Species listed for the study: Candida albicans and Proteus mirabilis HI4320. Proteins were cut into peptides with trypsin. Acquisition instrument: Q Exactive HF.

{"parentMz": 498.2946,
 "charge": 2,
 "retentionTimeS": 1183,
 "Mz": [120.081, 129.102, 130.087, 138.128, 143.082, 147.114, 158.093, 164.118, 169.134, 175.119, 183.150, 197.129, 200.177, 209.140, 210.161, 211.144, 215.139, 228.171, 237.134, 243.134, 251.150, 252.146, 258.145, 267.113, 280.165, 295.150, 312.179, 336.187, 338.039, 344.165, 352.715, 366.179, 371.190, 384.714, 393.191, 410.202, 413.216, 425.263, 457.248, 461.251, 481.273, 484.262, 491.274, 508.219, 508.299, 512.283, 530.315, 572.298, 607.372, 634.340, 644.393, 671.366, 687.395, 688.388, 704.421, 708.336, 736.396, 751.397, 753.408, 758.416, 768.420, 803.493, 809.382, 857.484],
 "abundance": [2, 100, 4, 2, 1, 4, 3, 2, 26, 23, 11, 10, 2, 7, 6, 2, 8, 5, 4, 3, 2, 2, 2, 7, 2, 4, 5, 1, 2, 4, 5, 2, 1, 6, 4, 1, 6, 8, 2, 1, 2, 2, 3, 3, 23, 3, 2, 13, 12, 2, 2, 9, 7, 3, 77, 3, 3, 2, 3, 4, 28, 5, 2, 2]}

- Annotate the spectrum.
  y1 +R 175.119
y2 +H 312.179
y3 +L 425.263
y4 +M[Oxidation] 572.298
y5 +V 671.366
y5 2+ 336.187
y6 +P 768.420
y6 2+ 384.714
b2 +KV 228.171
y1-NH3 158.093
y2-NH3 295.150
y4-CH4SO 508.299
y5-CH4SO 607.372
y6-CH4SO 704.421
y6-NH3 751.397
y6-CH4SO 2+ 352.715
y7-CH4SO 803.493
b2-H2O 210.161
b2-NH3 211.144
a2 200.177
int(PVM[Oxidation]) 344.165
int(PVM[Oxidation]L) 457.248

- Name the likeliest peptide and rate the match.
  KVPVM[Oxidation]LHR - 99%

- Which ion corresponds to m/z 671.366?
  At m/z 671.366: y5, corresponding to the last 5 residues (VMLHR), charge 1+.

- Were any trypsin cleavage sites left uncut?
  1, located after K1.

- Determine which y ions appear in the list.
  y1, y2, y3, y4, y5 and y6.

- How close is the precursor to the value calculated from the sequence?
  The expected m/z is 498.2946, making the error 0.0 ppm.